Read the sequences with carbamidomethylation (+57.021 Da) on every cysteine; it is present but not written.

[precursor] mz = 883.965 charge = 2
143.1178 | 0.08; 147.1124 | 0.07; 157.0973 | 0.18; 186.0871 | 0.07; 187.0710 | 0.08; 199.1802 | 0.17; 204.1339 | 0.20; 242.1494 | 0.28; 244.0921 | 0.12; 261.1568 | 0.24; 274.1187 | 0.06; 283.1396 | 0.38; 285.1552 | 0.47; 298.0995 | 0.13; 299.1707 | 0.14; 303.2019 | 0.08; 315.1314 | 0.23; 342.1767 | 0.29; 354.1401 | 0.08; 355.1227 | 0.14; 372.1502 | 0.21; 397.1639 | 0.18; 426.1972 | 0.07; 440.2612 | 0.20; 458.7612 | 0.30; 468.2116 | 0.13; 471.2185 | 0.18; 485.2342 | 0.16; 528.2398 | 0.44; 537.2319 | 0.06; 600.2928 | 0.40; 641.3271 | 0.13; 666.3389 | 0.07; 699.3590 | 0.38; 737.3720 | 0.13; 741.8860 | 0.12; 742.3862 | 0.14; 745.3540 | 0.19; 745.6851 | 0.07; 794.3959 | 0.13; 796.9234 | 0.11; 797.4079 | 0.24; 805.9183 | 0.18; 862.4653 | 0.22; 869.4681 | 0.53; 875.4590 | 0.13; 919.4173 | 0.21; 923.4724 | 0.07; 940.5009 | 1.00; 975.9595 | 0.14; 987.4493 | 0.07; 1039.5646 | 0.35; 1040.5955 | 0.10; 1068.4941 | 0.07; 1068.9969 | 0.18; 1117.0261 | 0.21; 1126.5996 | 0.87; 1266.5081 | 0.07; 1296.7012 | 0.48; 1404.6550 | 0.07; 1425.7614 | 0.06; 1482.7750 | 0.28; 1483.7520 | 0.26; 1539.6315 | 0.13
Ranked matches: {"[+43.0058]-LQGEGLSVAGIVCHVGK": "99%"}
Modified residues: carbamylation on the N-terminus
Formula: C75H127N23O24S
Share of listed intensity explained: 65%
Organism: Homo sapiens
Neutral mass: 1765.915 Da
Order not fixed by the main ion series: G10-I11
Annotation: {"147.1124": "y1", "157.0973": "b1", "186.0871": "internal QG", "187.0710": "internal GE", "204.1339": "y2", "242.1494": "internal AGI", "244.0921": "internal GEG", "285.1552": "b2", "303.2019": "y3", "315.1314": "internal QGE", "342.1767": "b3", "372.1502": "internal QGEG", "397.1639": "internal VCH", "440.2612": "y4", "471.2185": "b4", "528.2398": "b5", "600.2928": "y5", "641.3271": "b6", "699.3590": "y6", "741.8860": "y15^2", "742.3862": "y15^2 M+1", "797.4079": "y16-17^2", "805.9183": "y16^2", "869.4681": "y8", "923.4724": "y9-17", "940.5009": "y9", "1039.5646": "y10", "1126.5996": "y11", "1296.7012": "y13", "1425.7614": "y14", "1482.7750": "y15"}

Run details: This sample is of Homo sapiens origin. The proteins had been digested by trypsin. Peptide fragmentation: HCD.